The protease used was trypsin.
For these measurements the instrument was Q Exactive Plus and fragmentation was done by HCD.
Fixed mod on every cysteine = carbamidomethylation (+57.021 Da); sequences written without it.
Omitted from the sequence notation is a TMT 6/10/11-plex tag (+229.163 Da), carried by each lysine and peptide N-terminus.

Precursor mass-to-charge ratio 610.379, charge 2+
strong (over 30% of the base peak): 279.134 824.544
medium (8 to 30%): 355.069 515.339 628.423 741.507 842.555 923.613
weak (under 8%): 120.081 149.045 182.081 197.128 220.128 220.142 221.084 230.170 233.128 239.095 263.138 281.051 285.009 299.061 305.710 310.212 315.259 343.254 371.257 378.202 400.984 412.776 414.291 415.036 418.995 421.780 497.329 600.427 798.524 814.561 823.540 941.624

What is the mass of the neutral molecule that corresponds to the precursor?
1218.743 Da, i.e. (m/z − 1.00728) × 2.

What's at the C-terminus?
Y = tyrosine.

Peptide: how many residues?
9 amino acid residues.

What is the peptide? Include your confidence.
1. LATILTVPY 99%

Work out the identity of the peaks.
* 182.081 = y1
* 197.128 = VP internal
* 230.170 = cleaved tag
* 279.134 = y2
* 315.259 = a1
* 343.254 = b1
* 378.202 = y3
* 414.291 = b2
* 497.329 = b3-H2O
* 515.339 = b3
* 600.427 = a4
* 628.423 = b4
* 741.507 = b5
* 814.561 = a6
* 824.544 = b6-H2O
* 842.555 = b6
* 923.613 = b7-H2O
* 941.624 = b7

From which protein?
Ferrous iron transport protein B (feoB, A0ABX6NLI3), residues 439 to 447.

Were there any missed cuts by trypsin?
No.

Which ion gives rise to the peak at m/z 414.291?
The m/z 414.291 peak is b2, meaning the first 2 residues (LA), charge 1+.

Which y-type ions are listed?
y1, y2 and y3.